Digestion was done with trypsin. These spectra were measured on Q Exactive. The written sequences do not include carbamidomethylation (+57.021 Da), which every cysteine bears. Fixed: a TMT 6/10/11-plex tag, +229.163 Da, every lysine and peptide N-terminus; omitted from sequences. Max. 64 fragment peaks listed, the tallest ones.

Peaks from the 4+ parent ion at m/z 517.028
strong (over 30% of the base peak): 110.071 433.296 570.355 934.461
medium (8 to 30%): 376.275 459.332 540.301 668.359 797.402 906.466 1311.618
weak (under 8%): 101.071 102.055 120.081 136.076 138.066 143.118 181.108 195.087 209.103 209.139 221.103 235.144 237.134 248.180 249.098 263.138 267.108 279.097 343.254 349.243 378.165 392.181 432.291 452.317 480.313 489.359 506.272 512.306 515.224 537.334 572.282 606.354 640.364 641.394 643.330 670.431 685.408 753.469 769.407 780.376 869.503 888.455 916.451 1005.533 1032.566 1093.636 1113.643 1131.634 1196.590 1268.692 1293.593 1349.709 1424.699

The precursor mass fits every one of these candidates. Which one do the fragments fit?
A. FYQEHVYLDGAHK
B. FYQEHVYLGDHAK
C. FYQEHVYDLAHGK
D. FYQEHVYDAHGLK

Option: C; peptide: FYQEHVYDLAHGK. Compare the matched b and y ions: 12 for A, 10 for B, 15 for C and 12 for D.

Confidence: 0.99
Annotated peaks: y1 +K at 376.275 | y2 +G at 433.296 | y3 +H at 570.355 | y4 +A at 641.394 | y6 +DL at 869.503 | y7 +Y at 1032.566 | y8 +V at 1131.634 | y9 +H at 1268.692 | b2 +FY at 540.301 | b3 +Q at 668.359 | b4 +E at 797.402 | b5 +H at 934.461 | b7 +VY at 1196.590 | b8 +D at 1311.618 | b9 +L at 1424.699 | b4-NH3 at 780.376 | b5-H2O at 916.451 | a1 at 349.243 | a2 at 512.306 | a3 at 640.364 | a4 at 769.407 | a5 at 906.466 | int AH-CO at 181.108 | int HG at 195.087 | int AH at 209.103 | int HV-CO at 209.139 | int VY-CO at 235.144 | int HV at 237.134 | int EH-H2O at 249.098 | int VY at 263.138 | int EH at 267.108 | int YD at 279.097 | int VYD at 378.165 | int YDL at 392.181 | int HVYD at 515.224 | immonium Q at 101.071 | immonium E at 102.055 | immonium H at 110.071 | immonium F at 120.081 | immonium Y at 136.076